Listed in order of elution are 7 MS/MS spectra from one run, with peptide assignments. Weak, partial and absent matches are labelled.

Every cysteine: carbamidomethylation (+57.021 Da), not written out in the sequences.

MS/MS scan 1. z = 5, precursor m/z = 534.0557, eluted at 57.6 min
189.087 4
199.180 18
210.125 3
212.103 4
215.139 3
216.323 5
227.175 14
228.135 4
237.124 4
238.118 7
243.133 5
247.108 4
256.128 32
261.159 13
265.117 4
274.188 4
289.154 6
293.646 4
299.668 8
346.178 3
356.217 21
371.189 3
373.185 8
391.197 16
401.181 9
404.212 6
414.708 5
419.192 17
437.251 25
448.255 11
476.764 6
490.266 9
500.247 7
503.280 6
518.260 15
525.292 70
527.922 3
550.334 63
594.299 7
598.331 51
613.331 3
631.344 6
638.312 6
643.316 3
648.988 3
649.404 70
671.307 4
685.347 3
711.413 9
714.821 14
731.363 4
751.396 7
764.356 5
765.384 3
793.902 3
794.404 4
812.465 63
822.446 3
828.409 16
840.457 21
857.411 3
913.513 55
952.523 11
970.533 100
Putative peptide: (+26)-VYMGHGGKPWVSDFNHPHYQAGR
Posterior probability: 0.35
Peak labels:
a2: 261.159
b2: 289.154
y7++: 414.708
y5: 594.299
y12++: 714.821
y6: 731.363
y13++: 764.356
y7: 828.409

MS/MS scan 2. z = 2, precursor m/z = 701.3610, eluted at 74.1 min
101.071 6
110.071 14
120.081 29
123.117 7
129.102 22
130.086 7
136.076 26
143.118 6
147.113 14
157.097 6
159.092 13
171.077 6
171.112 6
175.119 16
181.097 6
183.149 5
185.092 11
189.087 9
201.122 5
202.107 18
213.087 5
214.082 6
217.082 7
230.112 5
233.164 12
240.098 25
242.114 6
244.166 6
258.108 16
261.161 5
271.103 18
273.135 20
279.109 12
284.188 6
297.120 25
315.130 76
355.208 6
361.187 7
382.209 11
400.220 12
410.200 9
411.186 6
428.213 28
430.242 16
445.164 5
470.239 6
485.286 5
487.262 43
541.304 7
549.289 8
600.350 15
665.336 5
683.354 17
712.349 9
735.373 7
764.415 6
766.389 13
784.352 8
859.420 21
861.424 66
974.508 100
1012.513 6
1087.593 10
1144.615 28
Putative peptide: (ac)-NTGIICTIGPASR
Posterior probability: 0.75
Peak labels:
internal GI-CO: 143.118
internal GI: 171.112
y1: 175.119
a2: 230.112
b2-H2O: 240.098
b2: 258.108
b3-H2O: 297.120
b3: 315.130
a4: 400.220
b4-H2O: 410.200
b4-NH3: 411.186
b4: 428.213
y4: 430.242
y5-NH3: 470.239
y5: 487.262
y6: 600.350
y8: 861.424
y9: 974.508
y10: 1087.593
y11: 1144.615

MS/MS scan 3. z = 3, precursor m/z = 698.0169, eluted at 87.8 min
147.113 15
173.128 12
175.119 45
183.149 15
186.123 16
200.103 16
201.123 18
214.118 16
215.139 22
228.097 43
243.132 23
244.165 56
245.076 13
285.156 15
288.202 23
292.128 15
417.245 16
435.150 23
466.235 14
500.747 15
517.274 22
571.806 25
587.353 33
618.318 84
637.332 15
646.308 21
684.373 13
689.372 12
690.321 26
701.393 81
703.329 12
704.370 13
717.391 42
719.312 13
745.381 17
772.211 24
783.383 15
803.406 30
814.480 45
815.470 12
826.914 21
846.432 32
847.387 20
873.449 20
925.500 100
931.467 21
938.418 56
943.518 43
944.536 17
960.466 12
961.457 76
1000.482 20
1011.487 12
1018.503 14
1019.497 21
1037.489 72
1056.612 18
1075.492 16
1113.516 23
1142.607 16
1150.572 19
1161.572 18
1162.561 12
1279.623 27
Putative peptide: (+26)-SNPVHEIQSLDEVTNLDR
Posterior probability: 0.70
Peak labels:
y1: 175.119
a2: 200.103
b2: 228.097
b8++: 466.235
b9-H2O++: 500.747
y4: 517.274
y5: 618.318
b6: 690.321
internal PVHEIQ: 704.370
y6: 717.391
b7: 803.406
y7: 846.432
b8: 931.467
y8: 961.457
b9-H2O: 1000.482
b9: 1018.503
y10: 1161.572

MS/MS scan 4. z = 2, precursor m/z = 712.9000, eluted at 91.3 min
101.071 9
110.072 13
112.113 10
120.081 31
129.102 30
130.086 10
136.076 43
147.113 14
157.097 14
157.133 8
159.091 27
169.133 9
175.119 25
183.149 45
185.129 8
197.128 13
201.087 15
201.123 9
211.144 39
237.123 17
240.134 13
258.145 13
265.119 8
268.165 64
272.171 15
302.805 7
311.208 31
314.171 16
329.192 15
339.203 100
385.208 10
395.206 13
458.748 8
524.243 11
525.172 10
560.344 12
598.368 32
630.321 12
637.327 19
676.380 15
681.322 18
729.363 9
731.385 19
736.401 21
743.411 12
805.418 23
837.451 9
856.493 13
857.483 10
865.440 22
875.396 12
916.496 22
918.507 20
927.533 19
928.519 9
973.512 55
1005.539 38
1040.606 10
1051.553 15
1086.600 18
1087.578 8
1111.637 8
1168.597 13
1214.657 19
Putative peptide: (+26)-IAGAIGPCVSLNVK
Posterior probability: 0.85
Mods: an acetaldehyde adduct on the N-terminus
Monoisotopic mass: 1423.7857 Da
Precursor mass error: -0.2 ppm
Intensity explained: 39%
From protein: Protein transport protein Sec23B (Sec23b, Q9D662)
Peak labels:
a1: 112.113
y1-H2O: 129.102
y1-NH3: 130.086
y1: 147.113
a2: 183.149
b2: 211.144
b3: 268.165
a4: 311.208
b4: 339.203
y8++: 458.748
y5: 560.344
y8: 916.496
y9: 973.512
y10: 1086.600
y12: 1214.657

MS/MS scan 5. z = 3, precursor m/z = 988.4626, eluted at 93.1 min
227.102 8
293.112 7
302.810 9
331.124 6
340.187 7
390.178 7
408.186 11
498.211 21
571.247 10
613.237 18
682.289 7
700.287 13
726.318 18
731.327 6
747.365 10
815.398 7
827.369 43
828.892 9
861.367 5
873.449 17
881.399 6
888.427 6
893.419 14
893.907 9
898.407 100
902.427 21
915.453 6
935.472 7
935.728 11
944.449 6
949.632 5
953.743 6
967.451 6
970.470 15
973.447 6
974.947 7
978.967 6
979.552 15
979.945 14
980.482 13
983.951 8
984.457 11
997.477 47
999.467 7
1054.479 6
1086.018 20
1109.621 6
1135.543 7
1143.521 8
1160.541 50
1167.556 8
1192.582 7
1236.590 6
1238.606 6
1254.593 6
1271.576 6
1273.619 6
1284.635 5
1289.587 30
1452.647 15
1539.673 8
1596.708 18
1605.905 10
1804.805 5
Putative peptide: (ac)-LDHYEKPELSLGSYEYVATLDYCR
Posterior probability: 0.80
Peak labels:
internal PE: 227.102
internal YE: 293.112
internal PEL: 340.187
b3-H2O: 390.178
b3: 408.186
y3: 498.211
b4: 571.247
y4: 613.237
b5-H2O: 682.289
b5: 700.287
y5: 726.318
b13-H2O++: 747.365
y6: 827.369
b14-H2O++: 828.892
b15-H2O++: 893.419
b15-NH3++: 893.907
y7: 898.407
b15++: 902.427
b16-H2O++: 974.947
b16++: 983.951
b16++ isotope: 984.457
y8: 997.477
b8: 1054.479
y9-NH3: 1143.521
y9: 1160.541
b9: 1167.556
b10-H2O: 1236.590
b10: 1254.593
y10-H2O: 1271.576
y10: 1289.587
y11: 1452.647
y12: 1539.673
y13: 1596.708

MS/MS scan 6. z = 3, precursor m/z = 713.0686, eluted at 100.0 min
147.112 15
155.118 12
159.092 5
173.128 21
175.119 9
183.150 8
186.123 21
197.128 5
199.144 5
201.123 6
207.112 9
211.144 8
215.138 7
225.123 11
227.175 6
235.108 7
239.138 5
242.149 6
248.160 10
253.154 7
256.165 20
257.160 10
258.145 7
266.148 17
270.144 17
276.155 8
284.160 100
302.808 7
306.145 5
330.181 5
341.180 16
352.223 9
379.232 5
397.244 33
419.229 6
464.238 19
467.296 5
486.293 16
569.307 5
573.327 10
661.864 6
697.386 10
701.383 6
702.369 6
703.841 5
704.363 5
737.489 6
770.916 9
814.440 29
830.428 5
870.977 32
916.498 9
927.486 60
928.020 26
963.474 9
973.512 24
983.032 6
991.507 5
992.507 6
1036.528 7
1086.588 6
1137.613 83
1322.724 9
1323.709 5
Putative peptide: (ac)-IQILSFAGKPLPQESPIEK
Posterior probability: 0.80
Peak labels:
y1: 147.112
internal LS-CO: 173.128
internal PL-CO: 183.150
internal GK: 186.123
internal LS: 201.123
internal SF-CO: 207.112
internal PL: 211.144
internal IL: 227.175
internal SF: 235.108
internal QI: 242.149
a2: 256.165
internal AGK: 257.160
y2-H2O: 258.145
b2-H2O: 266.148
y2: 276.155
b2: 284.160
internal SFA: 306.145
b3-H2O: 379.232
b3: 397.244
internal LSFA: 419.229
y8++: 464.238
y4: 486.293
y10++: 569.307
y5: 573.327
y12++: 661.864
y13++: 697.386
y6: 702.369
y14++: 770.916
y15++: 814.440
y7: 830.428
y16++: 870.977
y8: 927.486
y18-NH3++: 983.032
y10: 1137.613
y12: 1322.724

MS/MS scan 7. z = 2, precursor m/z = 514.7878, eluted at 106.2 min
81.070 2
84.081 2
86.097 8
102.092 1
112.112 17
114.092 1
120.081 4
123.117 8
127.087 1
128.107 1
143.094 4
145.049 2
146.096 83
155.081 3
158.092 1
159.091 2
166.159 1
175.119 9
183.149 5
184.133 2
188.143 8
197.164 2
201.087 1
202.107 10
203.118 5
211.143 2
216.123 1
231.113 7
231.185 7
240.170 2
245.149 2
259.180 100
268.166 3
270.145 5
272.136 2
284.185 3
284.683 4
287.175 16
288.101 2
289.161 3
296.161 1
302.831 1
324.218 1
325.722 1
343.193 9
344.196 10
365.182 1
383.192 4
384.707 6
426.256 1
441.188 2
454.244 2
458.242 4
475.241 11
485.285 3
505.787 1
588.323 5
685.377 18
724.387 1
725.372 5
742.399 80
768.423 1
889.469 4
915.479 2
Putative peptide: (+26)-IFGPIWNR
Posterior probability: 0.65
Peak labels:
imm L/I: 86.097
a1: 112.112
imm F: 120.081
internal GP-CO: 127.087
internal GP: 155.081
y1-NH3: 158.092
imm W: 159.091
y1: 175.119
internal PI-CO: 183.149
internal PI: 211.143
a2: 259.180
internal GPI: 268.166
y2-NH3: 272.136
b2: 287.175
y2: 289.161
y5++: 343.193
b3: 344.196
internal GPIW: 454.244
y3: 475.241
p-H2O++: 505.787
y4: 588.323
y5: 685.377
y6-NH3: 725.372
y6: 742.399
y7: 889.469

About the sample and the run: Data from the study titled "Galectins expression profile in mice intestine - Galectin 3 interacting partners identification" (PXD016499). Organism of origin: Mus musculus. Sample details: strain: C57BL/6; material: jejunum enterocytes. The enzyme used for digestion was trypsin. MS2 fragmentation method: HCD.